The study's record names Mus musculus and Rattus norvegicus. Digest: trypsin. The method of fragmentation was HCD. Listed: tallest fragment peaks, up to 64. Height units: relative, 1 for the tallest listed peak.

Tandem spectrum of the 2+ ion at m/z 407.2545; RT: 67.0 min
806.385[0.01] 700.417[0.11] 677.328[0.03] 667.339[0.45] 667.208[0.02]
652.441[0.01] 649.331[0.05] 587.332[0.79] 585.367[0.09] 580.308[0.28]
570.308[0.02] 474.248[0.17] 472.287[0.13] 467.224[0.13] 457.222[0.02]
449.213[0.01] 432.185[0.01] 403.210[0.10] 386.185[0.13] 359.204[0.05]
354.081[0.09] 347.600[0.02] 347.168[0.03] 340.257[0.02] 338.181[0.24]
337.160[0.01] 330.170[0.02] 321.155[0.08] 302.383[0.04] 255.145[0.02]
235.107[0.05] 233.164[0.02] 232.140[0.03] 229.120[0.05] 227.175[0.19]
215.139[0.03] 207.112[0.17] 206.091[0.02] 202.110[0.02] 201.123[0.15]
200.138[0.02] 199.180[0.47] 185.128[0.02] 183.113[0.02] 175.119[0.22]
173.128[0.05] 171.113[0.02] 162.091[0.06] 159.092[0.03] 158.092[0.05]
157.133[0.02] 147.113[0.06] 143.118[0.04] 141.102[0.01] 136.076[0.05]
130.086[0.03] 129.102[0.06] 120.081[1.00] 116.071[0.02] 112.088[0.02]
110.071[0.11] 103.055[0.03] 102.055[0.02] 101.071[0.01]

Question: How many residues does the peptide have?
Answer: 7 residues in total.

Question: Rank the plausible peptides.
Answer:
1) IILAPMR [0.99]

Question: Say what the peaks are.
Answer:
| m/z | ion |
|---|---|
| 112.088 | imm(R-NH3) |
| 158.092 | y1-NH3 |
| 175.119 | y1 |
| 199.180 | a2 |
| 227.175 | b2 |
| 340.257 | b3 |
| 386.185 | y3-NH3 |
| 403.210 | y3 |
| 457.222 | y4-NH3 |
| 474.248 | y4 |
| 570.308 | y5-NH3 |
| 587.332 | y5 |
| 700.417 | y6 |

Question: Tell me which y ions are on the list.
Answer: y1, y3, y4, y5 and y6.

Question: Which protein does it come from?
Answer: ATP-binding cassette sub-family C member 8 (Abcc8, Q09429, Rattus norvegicus), residues 1105 to 1111 (not unique: other genes encoding it, 2).